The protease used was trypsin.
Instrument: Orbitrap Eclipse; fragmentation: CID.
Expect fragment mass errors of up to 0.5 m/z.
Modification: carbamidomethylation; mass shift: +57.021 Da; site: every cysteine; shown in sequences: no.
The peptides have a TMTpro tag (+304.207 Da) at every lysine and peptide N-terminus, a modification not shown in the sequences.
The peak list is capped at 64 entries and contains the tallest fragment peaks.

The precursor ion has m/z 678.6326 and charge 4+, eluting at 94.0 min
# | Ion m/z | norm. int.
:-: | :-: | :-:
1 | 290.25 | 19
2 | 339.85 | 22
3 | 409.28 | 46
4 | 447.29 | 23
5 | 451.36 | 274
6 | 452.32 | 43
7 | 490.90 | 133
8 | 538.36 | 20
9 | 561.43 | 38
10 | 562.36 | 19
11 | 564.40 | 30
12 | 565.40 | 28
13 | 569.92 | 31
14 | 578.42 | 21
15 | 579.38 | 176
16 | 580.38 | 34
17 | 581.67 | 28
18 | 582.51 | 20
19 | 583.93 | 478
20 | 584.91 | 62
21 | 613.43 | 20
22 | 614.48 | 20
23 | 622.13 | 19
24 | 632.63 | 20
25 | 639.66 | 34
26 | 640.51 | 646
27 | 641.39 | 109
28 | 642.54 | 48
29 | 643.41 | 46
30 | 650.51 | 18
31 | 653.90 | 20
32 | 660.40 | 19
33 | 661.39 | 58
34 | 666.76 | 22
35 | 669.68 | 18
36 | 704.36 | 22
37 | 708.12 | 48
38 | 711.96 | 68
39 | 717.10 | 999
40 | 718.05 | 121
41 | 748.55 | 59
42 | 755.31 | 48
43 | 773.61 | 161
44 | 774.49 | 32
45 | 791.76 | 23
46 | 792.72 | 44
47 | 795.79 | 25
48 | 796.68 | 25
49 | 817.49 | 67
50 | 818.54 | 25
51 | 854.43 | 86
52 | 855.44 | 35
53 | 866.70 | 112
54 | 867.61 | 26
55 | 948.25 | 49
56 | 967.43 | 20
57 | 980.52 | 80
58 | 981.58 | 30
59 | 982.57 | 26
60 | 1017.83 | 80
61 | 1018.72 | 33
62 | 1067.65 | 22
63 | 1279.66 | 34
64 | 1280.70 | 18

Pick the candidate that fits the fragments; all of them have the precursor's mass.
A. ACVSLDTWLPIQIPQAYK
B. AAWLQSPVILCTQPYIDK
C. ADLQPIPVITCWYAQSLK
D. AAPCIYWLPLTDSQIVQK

Option D.

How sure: firm
Assignments: 451.36 is y1 | 579.38 is y2 | 339.85 is y3(2+) | 717.10 is y10(2+) | 866.70 is y12(2+) | 948.25 is y13(2+) | 447.29 is b2 | 704.36 is b4 | 817.49 is b5 | 980.52 is b6 | 490.90 is b6(2+) | 583.93 is b7(2+) | 1279.66 is b8 | 640.51 is b8(2+) | 1017.83 is b15(2+) | 773.61 is y11(2+) or y4-18 | 452.32 is y1 M+1 | 580.38 is y2 M+1 | 818.54 is b5 M+1 | 981.58 is b6 M+1 | 1280.70 is b8 M+1